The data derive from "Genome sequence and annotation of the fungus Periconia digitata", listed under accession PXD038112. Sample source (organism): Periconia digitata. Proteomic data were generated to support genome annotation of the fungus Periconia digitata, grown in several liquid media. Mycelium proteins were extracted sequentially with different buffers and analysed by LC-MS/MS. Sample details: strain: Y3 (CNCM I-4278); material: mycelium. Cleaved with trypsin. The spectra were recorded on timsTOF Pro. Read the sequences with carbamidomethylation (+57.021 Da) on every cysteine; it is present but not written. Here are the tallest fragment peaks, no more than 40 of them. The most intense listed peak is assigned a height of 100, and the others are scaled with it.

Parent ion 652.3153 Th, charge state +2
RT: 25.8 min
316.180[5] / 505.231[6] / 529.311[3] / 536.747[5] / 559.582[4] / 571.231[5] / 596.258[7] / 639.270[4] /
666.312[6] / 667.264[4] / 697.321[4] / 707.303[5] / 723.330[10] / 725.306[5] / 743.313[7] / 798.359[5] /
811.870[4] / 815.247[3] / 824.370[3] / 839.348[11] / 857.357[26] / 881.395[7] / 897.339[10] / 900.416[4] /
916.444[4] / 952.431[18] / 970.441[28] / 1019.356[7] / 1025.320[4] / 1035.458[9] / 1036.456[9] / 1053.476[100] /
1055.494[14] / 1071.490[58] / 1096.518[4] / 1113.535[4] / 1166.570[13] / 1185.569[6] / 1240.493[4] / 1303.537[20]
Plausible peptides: {"TAGTGPEENITIT": "90%"}
Modified residues: none
Elemental formula: C54H90N14O23
Calculated mass: 1302.6303 Da
Precursor error: -10.9 ppm
Explained intensity: 64%
Species: Periconia digitata
Neutral mass: 1302.616 Da
Termini: one end was not made by the enzyme
Residues the ladder does not order: T1-G5, P6-E8, I12-T13
Peak labels: {"b11-H2O": 1053.476, "b11": 1071.490, "b10": 970.441, "b9": 857.357, "b10-H2O": 952.431, "b12-H2O": 1166.570, "b9-H2O": 839.348, "b7-H2O": 596.258, "b8": 743.313, "y12-NH3": 1185.569, "b8-H2O": 725.306, "y3-H2O": 316.180, "y8": 916.444, "y11-H2O": 1113.535}